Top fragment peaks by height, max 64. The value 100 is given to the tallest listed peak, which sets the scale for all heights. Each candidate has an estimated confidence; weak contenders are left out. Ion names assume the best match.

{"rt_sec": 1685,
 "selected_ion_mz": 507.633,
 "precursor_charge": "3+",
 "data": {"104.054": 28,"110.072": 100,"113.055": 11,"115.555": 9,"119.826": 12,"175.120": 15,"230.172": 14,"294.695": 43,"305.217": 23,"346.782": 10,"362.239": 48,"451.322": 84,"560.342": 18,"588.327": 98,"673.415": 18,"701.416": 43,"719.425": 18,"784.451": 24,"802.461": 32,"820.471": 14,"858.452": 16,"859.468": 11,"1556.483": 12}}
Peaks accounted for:
y1 +K(tmtpro): 451.322
y2(2+) +H: 294.695
y3 +M: 719.425
y4 +T: 820.471
b1 +(tmtpro)-G: 362.239
b3 +PE: 588.327
b4 +L: 701.416
b5 +T: 802.461
b5-H2O: 784.451
a3: 560.342
imm(M): 104.054
imm(H): 110.072
intact tag: 305.217
Candidate peptides:
1) (tmtpro)-GPELTMHK(tmtpro), 99%
PTMs: a TMTpro tag on the N-terminus and a TMTpro tag on K8
Matched intensity: 82%
Taxon: Mus musculus
Measured neutral mass: 1519.877 Da
Order taken from the database: P2-E3

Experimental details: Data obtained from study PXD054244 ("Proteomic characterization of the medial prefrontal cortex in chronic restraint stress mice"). Species sampled: Mus musculus. Proteins were digested with trypsin. Instrument for these spectra: Orbitrap Fusion Lumos.